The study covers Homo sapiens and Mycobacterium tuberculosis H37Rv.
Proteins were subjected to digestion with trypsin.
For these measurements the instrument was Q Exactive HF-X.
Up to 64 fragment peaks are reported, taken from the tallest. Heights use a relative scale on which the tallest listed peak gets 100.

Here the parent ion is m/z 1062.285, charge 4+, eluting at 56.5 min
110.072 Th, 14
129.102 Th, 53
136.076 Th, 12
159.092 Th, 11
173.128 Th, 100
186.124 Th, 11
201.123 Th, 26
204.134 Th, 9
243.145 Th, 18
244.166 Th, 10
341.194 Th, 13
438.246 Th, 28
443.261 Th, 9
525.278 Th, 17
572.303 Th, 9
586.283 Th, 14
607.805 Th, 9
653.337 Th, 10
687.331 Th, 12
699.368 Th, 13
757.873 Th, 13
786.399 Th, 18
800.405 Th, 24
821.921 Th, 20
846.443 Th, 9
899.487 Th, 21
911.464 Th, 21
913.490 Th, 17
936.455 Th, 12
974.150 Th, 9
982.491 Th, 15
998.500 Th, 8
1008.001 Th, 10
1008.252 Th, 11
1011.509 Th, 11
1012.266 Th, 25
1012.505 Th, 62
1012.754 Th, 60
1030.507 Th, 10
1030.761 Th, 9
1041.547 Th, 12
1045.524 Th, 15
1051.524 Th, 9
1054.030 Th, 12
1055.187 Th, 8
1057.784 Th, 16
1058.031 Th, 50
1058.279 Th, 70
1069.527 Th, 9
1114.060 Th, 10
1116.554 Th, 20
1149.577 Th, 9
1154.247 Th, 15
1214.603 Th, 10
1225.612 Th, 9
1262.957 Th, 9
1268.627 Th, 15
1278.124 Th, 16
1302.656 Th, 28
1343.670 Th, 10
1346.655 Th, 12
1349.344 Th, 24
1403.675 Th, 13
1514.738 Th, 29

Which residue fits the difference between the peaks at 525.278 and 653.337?
Spacing 128.059 -> glutamine (Q), residue mass 128.059.

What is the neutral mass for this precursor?
First m/z − 1.00728, then × 4: 4245.111 Da.

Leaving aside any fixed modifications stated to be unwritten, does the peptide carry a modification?
Modifications to report: none.

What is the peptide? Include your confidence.
TVGGKEDVIWELLNHAQEHFGKDKPDNFQLFQSPHGK (99%)

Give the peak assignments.
204.134 (y2); 341.194 (y3); 438.246 (y4); 525.278 (y5); 653.337 (y6); 800.405 (y7); 913.490 (y8); 1041.547 (y9); 1302.656 (y11); 1514.738 (y13); 757.873 (y13++); 821.921 (y14++); 1045.524 (y18++); 1114.060 (y19++); 1278.124 (y22++); 1346.655 (y23++); 1403.675 (y24++); 1011.509 (y26+++); 1116.554 (y28+++); 1154.247 (y29+++); 1225.612 (y31+++); 1268.627 (y32+++); 1349.344 (y35+++); 201.123 (b2); 443.261 (b5); 572.303 (b6); 687.331 (b7); 786.399 (b8); 899.487 (b9); 1214.603 (b11); 607.805 (b11++); 846.443 (b15++); 911.464 (b24+++); 1149.577 (b30+++); 129.102 (y1-H2O); 186.124 (y2-H2O); 173.128 (a2); 1057.784 (p-H2O++++); 1058.031 (p-NH3++++); 243.145 (GGK internal); 110.072 (imm(H)); 159.092 (imm(W)); 1058.279 (p-NH3++++ M+1)